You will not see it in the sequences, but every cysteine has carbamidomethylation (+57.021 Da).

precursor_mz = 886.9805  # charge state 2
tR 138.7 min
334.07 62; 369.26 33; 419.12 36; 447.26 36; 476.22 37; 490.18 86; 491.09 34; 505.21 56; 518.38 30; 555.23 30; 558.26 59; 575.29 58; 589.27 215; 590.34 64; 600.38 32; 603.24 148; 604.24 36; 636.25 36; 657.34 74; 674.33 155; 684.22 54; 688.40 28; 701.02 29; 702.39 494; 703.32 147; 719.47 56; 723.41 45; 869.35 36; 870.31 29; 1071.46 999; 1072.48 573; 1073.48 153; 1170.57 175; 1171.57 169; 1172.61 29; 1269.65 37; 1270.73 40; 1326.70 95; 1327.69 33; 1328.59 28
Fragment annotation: b3 334.07; b4 447.26; a5 476.22; y4 505.21; a6 575.29; b6 603.24; b6 isotope 604.24; y5 636.25; a7 674.33; b7 702.39; b7 isotope 703.32; y9 1071.46; y9 isotope 1072.48; y10 1170.57; y11 1269.65; y12 1326.70; y12 isotope 1327.69
First choice: IGYIGVVPPQIMGWDK
Confidence: 90%
Also possible: none
Modifications: none
Elemental formula: C84H129N19O21S
Theoretical neutral mass: 1771.9331 Da
Precursor mass error: +7.5 ppm
Bond coverage: 7 of 15
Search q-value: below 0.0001
Taxon: Escherichia coli
Measured neutral mass: 1771.946 Da
Residues whose order the peaks leave open: I1-Y3, P8-I11, G13-K16

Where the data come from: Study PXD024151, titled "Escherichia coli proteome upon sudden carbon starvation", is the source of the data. Biological source: Escherichia coli. Sample conditions: material: cells. The sample was digested using trypsin. How were the spectra acquired? On LTQ Orbitrap Elite, using CID. MS2 resolution: low (0.5 m/z tolerance).